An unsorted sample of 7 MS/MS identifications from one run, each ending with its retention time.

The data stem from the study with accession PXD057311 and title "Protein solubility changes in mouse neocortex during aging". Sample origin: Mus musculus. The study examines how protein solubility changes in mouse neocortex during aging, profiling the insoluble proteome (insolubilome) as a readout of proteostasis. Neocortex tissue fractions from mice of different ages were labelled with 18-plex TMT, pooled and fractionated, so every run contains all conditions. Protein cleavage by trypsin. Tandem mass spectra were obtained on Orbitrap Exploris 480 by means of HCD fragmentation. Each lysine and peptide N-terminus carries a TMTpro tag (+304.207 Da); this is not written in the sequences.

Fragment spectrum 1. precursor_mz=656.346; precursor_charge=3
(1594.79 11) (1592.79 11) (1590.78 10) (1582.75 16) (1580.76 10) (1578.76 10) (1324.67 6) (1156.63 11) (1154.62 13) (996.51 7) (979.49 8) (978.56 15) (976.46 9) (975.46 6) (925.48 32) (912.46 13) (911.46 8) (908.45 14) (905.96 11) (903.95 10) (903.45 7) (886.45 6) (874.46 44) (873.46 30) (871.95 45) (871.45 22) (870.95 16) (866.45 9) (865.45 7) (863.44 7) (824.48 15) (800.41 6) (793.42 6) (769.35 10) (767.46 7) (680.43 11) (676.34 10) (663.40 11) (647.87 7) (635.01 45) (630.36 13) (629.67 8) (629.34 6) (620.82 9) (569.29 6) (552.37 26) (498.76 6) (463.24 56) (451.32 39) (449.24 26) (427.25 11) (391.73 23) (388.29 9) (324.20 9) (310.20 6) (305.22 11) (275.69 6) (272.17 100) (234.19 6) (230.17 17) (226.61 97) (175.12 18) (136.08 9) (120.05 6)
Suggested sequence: ARDYDAM(+15.99)GSQTK
Assignment confidence: 0.99
Marked peaks:
451.32  y1 +K
552.37  y2 +T
680.43  y3 +Q
767.46  y4 +S
824.48  y5 +G
324.20  b3(2+) +ARD
925.48  b5 +YD
463.24  b5(2+)
996.51  b6 +A
498.76  b6(2+)
663.40  y3-NH3
978.56  y7-CH4SO
630.36  b3-NH3
793.42  b4-NH3
908.45  b5-NH3
979.49  b6-NH3
635.01  precursor-CH4SO(3+)
136.08  immonium Y
305.22  whole tag
Elution time: 20.5 minutes

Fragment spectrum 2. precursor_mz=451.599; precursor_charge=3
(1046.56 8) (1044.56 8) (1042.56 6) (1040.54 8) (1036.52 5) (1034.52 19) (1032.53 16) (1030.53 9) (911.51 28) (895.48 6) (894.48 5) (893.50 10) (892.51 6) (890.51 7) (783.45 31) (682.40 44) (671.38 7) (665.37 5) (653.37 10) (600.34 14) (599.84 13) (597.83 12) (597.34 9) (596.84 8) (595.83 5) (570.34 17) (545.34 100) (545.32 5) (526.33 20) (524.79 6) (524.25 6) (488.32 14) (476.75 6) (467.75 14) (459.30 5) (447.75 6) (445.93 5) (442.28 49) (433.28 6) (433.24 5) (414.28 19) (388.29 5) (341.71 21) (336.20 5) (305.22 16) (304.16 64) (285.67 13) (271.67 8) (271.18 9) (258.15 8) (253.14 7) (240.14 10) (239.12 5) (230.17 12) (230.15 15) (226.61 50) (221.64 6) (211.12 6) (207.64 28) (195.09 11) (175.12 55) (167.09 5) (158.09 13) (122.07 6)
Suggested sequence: HQTHGSLLR
Assignment confidence: 0.99
Marked peaks:
175.12  y1 +R
488.32  y4 +SLL
545.34  y5 +G
682.40  y6 +H
341.71  y6(2+)
783.45  y7 +T
911.51  y8 +Q
442.28  b1 +H
221.64  b1(2+)
570.34  b2 +Q
285.67  b2(2+)
671.38  b3 +T
336.20  b3(2+)
433.24  b5(2+) +HG
476.75  b6(2+) +S
158.09  y1-NH3
271.18  y2-NH3
665.37  y6-NH3
893.50  y8-H2O
894.48  y8-NH3
447.75  y8-NH3(2+)
653.37  b3-H2O
467.75  b6-H2O(2+)
414.28  a1
445.93  precursor-NH3(3+)
167.09  internal-HG-CO
195.09  internal-HG
211.12  internal-TH-CO
239.12  internal-TH
240.14  internal-GSL-H2O
258.15  internal-GSL
305.22  whole tag
Elution time: 11.1 minutes

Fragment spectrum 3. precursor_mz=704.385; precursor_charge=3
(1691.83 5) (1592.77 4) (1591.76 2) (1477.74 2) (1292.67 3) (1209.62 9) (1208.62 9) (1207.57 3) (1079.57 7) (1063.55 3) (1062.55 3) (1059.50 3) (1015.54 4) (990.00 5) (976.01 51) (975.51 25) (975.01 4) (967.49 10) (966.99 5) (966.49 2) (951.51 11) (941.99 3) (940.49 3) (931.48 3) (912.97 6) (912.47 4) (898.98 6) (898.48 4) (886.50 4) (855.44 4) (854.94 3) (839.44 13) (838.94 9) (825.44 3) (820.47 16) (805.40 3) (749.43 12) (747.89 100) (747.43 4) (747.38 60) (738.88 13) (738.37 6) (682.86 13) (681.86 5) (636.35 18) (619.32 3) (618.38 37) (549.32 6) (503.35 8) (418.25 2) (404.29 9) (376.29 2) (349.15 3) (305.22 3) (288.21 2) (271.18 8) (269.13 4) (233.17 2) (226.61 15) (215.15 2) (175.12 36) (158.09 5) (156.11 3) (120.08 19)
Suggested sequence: VVDEREQMAISGGFIR
Assignment confidence: 0.99
Marked peaks:
175.12  y1 +R
288.21  y2 +I
549.32  y5 +GGF
636.35  y6 +S
749.43  y7 +I
820.47  y8 +A
951.51  y9 +M
1079.57  y10 +Q
1208.62  y11 +E
682.86  y12(2+) +R
747.38  y13(2+) +E
404.29  b1 +V
503.35  b2 +V
618.38  b3 +D
747.43  b4 +E
681.86  b9(2+)
838.94  b13(2+)
912.47  b14(2+) +F
158.09  y1-NH3
271.18  y2-NH3
418.25  y3-NH3
619.32  y6-NH3
1062.55  y10-NH3
738.37  y13-H2O(2+)
738.88  y13-NH3(2+)
1591.76  y14-NH3
886.50  b5-NH3
1015.54  b6-NH3
376.29  a1
349.15  internal-SGGF
120.08  immonium F
305.22  whole tag
747.89  y13(2+) M+1
839.44  b13(2+) M+1
912.97  b14(2+) M+1
1063.55  y10-NH3 M+1
1209.62  y11 M+1
1592.77  y14-NH3 M+1
Elution time: 89.3 minutes

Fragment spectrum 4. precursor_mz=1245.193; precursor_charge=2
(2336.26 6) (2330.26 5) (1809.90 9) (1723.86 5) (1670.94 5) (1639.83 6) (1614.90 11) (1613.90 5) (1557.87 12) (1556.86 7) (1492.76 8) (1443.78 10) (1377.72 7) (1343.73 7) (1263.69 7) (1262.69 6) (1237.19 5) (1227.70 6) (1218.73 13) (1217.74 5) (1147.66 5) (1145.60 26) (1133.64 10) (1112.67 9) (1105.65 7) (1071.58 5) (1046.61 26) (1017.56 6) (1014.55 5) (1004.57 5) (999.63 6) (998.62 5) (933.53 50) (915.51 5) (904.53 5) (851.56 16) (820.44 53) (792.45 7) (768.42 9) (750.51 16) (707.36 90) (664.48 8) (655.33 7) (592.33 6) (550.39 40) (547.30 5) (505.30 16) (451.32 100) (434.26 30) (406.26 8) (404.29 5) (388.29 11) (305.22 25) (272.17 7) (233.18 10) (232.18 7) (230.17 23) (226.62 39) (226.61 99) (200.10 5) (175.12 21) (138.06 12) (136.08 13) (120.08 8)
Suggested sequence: EASDIILTDDNFTSIVK
Assignment confidence: 0.99
Marked peaks:
451.32  y1 +K
550.39  y2 +V
750.51  y4 +SI
851.56  y5 +T
998.62  y6 +F
1112.67  y7 +N
1227.70  y8 +D
1443.78  y10 +TD
1556.86  y11 +L
434.26  b1 +E
505.30  b2 +A
592.33  b3 +S
707.36  b4 +D
820.44  b5 +I
933.53  b6 +I
1046.61  b7 +L
1147.66  b8 +T
1262.69  b9 +D
1377.72  b10 +D
915.51  b6-H2O
406.26  a1
792.45  a5
120.08  immonium F
305.22  whole tag
999.63  y6 M+1
1263.69  b9 M+1
1557.87  y11 M+1
Elution time: 92.3 minutes

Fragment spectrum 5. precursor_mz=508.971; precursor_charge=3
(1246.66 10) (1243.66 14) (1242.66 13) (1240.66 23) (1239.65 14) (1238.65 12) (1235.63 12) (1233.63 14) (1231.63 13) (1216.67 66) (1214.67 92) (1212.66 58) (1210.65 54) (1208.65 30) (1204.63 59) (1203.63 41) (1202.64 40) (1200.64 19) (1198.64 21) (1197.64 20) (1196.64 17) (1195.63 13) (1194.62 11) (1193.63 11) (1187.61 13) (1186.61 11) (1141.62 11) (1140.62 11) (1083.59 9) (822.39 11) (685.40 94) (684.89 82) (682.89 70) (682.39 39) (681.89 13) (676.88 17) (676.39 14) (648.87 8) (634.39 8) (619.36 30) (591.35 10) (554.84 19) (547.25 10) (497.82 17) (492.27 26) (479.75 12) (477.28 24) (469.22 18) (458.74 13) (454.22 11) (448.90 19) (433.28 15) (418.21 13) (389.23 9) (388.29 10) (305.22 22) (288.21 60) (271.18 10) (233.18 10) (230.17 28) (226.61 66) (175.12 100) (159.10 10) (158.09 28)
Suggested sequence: QEKNELR
Assignment confidence: 0.90
Marked peaks:
175.12  y1 +R
288.21  y2 +L
433.28  b1 +Q
497.82  b3(2+) +EK
554.84  b4(2+) +N
619.36  b5(2+) +E
158.09  y1-NH3
271.18  y2-NH3
305.22  whole tag
Elution time: 18.3 minutes

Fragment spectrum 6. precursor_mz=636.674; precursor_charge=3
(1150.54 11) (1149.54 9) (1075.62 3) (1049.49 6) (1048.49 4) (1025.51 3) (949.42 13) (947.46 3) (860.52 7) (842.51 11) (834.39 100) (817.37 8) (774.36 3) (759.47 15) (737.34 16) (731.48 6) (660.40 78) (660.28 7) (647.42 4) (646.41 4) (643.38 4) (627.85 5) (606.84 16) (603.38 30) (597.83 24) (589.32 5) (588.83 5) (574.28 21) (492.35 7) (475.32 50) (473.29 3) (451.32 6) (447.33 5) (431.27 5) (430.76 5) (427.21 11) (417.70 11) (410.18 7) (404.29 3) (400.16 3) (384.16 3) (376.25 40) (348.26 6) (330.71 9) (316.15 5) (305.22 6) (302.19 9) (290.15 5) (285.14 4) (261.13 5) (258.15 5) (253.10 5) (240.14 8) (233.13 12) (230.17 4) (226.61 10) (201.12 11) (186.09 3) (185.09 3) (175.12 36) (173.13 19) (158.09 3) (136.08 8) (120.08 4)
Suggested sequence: AVQGVTVDPYFHDR
Assignment confidence: 0.99
Marked peaks:
175.12  y1 +R
290.15  y2 +D
427.21  y3 +H
574.28  y4 +F
737.34  y5 +Y
834.39  y6 +P
417.70  y6(2+)
949.42  y7 +D
1048.49  y8 +V
1149.54  y9 +T
376.25  b1 +A
475.32  b2 +V
603.38  b3 +Q
660.40  b4 +G
759.47  b5 +V
860.52  b6 +T
158.09  y1-NH3
410.18  y3-NH3
817.37  y6-NH3
643.38  b4-NH3
842.51  b6-H2O
348.26  a1
447.33  a2
731.48  a5
173.13  internal-VT-CO
186.09  internal-QG
201.12  internal-VT
233.13  internal-PY-CO
240.14  internal-GVT-H2O
253.10  internal-HD
258.15  internal-GVT
261.13  internal-PY
285.14  internal-FH
316.15  internal-TVD
400.16  internal-FHD
660.28  internal-PYFHD
120.08  immonium F
136.08  immonium Y
305.22  whole tag
1150.54  y9 M+1
Elution time: 77.3 minutes

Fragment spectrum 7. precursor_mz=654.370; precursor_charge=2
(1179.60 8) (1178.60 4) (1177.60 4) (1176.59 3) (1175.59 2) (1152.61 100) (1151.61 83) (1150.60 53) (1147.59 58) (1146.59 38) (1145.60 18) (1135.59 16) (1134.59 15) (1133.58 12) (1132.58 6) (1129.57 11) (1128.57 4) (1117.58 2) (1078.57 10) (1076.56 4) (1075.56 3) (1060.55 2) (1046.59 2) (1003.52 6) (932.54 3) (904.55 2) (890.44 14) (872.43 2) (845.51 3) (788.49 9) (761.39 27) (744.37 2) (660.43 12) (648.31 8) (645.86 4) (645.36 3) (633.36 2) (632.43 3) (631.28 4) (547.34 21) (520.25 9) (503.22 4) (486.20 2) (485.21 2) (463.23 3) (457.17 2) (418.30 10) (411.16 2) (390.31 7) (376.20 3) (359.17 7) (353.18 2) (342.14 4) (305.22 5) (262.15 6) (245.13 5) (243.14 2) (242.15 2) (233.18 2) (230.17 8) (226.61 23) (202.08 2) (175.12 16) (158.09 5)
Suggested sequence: LELQGSNSR
Assignment confidence: 0.99
Marked peaks:
175.12  y1 +R
262.15  y2 +S
376.20  y3 +N
463.23  y4 +S
520.25  y5 +G
648.31  y6 +Q
761.39  y7 +L
890.44  y8 +E
418.30  b1 +L
547.34  b2 +E
660.43  b3 +L
788.49  b4 +Q
845.51  b5 +G
932.54  b6 +S
1046.59  b7 +N
158.09  y1-NH3
245.13  y2-NH3
359.17  y3-NH3
503.22  y5-NH3
631.28  y6-NH3
744.37  y7-NH3
872.43  y8-H2O
390.31  a1
632.43  a3
904.55  a6
645.36  precursor-H2O(2+)
645.86  precursor-NH3(2+)
305.22  whole tag
Elution time: 39.4 minutes